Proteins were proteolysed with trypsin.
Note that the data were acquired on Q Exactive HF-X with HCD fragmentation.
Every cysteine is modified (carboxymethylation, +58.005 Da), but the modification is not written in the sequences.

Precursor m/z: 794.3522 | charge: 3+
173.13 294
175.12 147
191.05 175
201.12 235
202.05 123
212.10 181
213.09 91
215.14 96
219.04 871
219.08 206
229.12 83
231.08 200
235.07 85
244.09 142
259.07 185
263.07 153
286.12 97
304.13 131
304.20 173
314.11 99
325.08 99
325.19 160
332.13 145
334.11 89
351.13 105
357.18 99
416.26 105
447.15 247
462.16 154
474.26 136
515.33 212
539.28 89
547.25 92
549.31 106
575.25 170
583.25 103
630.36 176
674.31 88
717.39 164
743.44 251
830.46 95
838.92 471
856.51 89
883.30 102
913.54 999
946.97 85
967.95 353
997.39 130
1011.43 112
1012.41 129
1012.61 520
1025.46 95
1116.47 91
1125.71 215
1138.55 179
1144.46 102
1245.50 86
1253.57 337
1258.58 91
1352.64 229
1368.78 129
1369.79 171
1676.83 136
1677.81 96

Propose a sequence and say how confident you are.
1) CGIDPCPNLVDCFISRPTEK (0.99)

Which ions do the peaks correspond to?
y4 = 474.26 | y5 = 630.36 | y6 = 717.39 | y9 = 1138.55 | y10 = 1253.57 | y11 = 1352.64 | y14 = 1676.83 | y14^2+ = 838.92 | y16^2+ = 967.95 | y17^2+ = 1025.46 | b2 = 219.04 | b3 = 332.13 | b4 = 447.15 | y4-NH3^2+ = 229.12 | b3-H2O = 314.11 | a2 = 191.05 | a3 = 304.13 | PNL internal = 325.19 | PNLVD internal = 539.28 | PCPNL internal = 583.25

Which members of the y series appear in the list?
y4, y5, y6, y9, y10, y11, y14, y16 and y17.

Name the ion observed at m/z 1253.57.
The ion y10 gives the peak at m/z 1253.57; it corresponds to the last 10 residues (DCFISRPTEK), charge 1+.

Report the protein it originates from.
Gap junction beta-6 protein (Gjb6, P70689, Mus musculus), residues 169 to 188 (not unique: other genes encoding it, 1).

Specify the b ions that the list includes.
b2, b3 and b4.